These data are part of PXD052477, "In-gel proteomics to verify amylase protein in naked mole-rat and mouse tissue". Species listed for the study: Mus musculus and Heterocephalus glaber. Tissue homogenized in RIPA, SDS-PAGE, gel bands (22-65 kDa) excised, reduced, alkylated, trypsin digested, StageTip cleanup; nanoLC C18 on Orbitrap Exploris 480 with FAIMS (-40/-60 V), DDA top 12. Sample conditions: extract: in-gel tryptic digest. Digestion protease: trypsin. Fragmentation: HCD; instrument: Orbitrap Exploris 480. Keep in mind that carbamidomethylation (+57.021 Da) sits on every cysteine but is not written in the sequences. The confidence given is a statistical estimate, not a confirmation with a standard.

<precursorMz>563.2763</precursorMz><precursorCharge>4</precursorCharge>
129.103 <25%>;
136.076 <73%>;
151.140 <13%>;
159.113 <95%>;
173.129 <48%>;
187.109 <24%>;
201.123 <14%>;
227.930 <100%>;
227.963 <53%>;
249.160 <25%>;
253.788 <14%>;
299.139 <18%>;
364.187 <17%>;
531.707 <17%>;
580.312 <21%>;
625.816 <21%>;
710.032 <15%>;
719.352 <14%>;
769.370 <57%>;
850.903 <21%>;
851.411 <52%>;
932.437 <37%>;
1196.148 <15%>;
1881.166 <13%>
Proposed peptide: SVSLYYTGEKGQNQDYRGGK [90%]
Molecular formula: C97H148N28O34
Calculated monoisotopic mass: 2249.0713 Da
Matched intensity: 56%
Bonds covered: 6 of 19
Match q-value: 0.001
Observed mass: 2249.076 Da
Residues whose order the peaks leave open: S1-V2, S3-L4, T7-E9, K10-D15, Y16-K20
Peak annotations:
- 159.113: a2
- 136.076: Y immonium
- 769.370: y14++
- 173.129: int SL-CO
- 932.437: y16++
- 129.103: y1-H2O
- 187.109: b2
- 580.312: y5
- 850.903: y15++
- 625.816: y11++
- 364.187: int SLY
- 201.123: int SL